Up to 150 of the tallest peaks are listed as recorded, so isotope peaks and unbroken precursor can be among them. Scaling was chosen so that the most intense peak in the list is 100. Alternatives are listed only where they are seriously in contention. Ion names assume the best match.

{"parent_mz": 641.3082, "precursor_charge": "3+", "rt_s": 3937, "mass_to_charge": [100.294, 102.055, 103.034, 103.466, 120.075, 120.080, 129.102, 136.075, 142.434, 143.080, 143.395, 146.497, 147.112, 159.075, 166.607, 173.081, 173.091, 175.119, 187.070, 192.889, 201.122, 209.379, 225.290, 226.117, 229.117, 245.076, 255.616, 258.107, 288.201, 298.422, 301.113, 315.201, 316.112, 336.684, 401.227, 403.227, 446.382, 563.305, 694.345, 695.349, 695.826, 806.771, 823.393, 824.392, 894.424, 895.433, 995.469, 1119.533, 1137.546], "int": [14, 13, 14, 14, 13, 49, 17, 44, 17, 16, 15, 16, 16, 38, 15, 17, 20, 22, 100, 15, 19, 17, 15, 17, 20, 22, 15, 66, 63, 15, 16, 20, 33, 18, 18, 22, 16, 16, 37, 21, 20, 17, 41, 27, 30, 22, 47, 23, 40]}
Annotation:
y1+ +R 175.119
y2+ +L 288.201
y3+ +D 403.227
y5+ +YQ 694.345
y6+ +E 823.393
y7+ +A 894.424
y8+ +T 995.469
y10+ +AA 1137.546
b2+ +DA 187.070
b3+ +A 258.107
y10-H2O+ 1119.533
a2+ 159.075
internal-AA 143.080
internal-AT 173.091
internal-LD-CO 201.122
internal-LD 229.117
internal-DE 245.076
internal-DEA 316.112
E immonium 102.055
Y immonium 136.075
y5+ 13C 695.349
y6+ 13C 824.392
y7+ 13C 895.433
Leading candidate: DAALDEAVAATAEYQDLR 0.99
Elemental formula: C81H128N22O32
Monoisotopic mass: 1920.9065 Da
Mass error: -1.9 ppm
From protein: Nesprin-1-like (LOC116308019, A0A6P8J3K3)
Residues: 10532-10549
Neutral mass: 1920.903 Da
Order not shown by the fragments: D1-A2, L4-V8, Y14-Q15

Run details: The material is from Actinia fragacea. The digest was prepared with trypsin. Mass spectrometer used: Q Exactive HF.